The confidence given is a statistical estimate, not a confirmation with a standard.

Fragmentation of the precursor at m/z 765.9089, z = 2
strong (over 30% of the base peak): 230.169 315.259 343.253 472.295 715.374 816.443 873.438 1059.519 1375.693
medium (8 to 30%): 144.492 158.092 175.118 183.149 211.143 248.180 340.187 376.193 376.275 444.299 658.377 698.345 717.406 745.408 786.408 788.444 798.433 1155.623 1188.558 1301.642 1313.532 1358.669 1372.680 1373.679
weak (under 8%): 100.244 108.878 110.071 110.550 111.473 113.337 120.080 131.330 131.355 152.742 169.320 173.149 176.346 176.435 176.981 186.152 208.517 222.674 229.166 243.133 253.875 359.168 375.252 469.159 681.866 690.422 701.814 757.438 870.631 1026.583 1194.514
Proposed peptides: {"[+229.1629]-LEWSAPLESGGR": "99%"}
Mass error: -0.6 ppm
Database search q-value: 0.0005
Species: Canis lupus
Measured neutral mass: 1529.803 Da
Order not fixed by the main ion series: P6-L7, S9-G11
Peak identities:
tag ion	230.169
b2	472.295
b5	816.443
y10	1059.519
b1	343.253
a1	315.259
y7	715.374
y9	873.438
y11	1188.558
b4	745.408
y4	376.193
y1	175.118
b5-18	798.433
y8	786.408
y7-17	698.345
b3	658.377
a2	444.299
int PL-28	183.149
int PLE	340.187
y1-17	158.092
a5	788.444
a4	717.406
b8	1155.623
int PL	211.143
y4-17	359.168
b7	1026.583
int LE	243.133

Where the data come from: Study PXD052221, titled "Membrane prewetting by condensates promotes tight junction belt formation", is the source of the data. The biological source of the sample is Canis lupus familiaris. Sample details: strain: MDCK-II. Protein digestion was performed with trypsin. Instrument = Orbitrap Fusion Lumos.